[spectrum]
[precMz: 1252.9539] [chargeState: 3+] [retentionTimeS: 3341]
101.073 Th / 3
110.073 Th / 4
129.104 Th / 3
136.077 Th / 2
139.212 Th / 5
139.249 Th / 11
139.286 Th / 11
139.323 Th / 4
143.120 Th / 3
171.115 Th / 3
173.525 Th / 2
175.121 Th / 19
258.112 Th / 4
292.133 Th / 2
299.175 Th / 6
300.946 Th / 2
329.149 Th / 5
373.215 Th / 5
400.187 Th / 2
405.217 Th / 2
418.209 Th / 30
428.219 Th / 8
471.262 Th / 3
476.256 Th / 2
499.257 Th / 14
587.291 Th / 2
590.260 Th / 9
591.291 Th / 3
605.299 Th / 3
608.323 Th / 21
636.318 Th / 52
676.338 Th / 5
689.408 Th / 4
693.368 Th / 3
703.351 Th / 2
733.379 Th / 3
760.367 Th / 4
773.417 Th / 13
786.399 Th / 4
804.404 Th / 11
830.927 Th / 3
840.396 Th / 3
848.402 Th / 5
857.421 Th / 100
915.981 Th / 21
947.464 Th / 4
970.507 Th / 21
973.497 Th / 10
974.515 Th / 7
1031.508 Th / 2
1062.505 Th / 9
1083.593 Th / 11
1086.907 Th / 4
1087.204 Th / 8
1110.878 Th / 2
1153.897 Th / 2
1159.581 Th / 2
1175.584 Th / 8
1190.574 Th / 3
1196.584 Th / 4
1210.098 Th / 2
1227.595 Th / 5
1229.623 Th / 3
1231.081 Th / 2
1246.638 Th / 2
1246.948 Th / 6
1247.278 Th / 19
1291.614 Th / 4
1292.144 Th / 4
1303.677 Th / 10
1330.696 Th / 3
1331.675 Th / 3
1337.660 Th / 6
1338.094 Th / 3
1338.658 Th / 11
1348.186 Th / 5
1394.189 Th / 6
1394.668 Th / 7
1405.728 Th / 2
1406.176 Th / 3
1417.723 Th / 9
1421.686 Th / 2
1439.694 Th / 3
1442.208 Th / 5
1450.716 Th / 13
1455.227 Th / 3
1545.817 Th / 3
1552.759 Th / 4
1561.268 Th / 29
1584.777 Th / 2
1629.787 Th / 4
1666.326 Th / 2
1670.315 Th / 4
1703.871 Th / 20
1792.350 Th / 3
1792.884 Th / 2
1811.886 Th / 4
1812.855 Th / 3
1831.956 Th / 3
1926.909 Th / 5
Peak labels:
101.073  Imm-Q
110.073  Imm-H
136.077  Imm-Y
143.120  a2
171.115  b2
175.121  y1
258.112  internal QE
299.175  b3
329.149  internal QEA
418.209  y4
428.219  b4
471.262  a5
499.257  b5
590.260  y6
608.323  a6
636.318  b6
703.351  y7
760.367  y8
773.417  y15++
830.927  y16++
840.396  y9-NH3
848.402  b8
857.421  y9
915.981  y18++
947.464  b9
970.507  y10
973.497  y19++
1062.505  b10
1083.593  y11
1159.581  y23++
1175.584  b11
1210.098  y24++
1227.595  b23++
1229.623  y12-NH3
1246.948  precursor-H2O+++
1247.278  precursor-NH3+++
1303.677  y13
1338.658  b12
1348.186  y26++
1417.723  y14
1421.686  b13-H2O
1439.694  b13
1442.208  b27-NH3++
1450.716  b27++
1455.227  y28++
1545.817  y15
1552.759  y30-NH3++
1561.268  y30++
1629.787  y31++
1670.315  b32++
1926.909  b18
Best candidate: AVQEAHPDVDIYTGSLDDGLDKNGYIIPGLGDAGDR
Estimated probability: 99%
Elemental formula: C162H250N44O59
Precursor error: +12.9 ppm
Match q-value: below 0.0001
Measured neutral mass: 3755.840 Da

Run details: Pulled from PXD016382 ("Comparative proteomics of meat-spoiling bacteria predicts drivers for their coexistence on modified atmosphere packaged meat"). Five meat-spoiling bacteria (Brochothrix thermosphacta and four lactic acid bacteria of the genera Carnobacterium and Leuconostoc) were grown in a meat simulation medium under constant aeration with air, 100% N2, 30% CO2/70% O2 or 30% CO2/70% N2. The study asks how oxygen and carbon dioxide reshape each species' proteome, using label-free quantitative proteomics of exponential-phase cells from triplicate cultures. Recorded for this sample: material: bacterial cells; medium: meat simulation medium; time: exponential growth phase. Protein cleavage by trypsin. Instrument and fragmentation method: Q Exactive HF-X, HCD.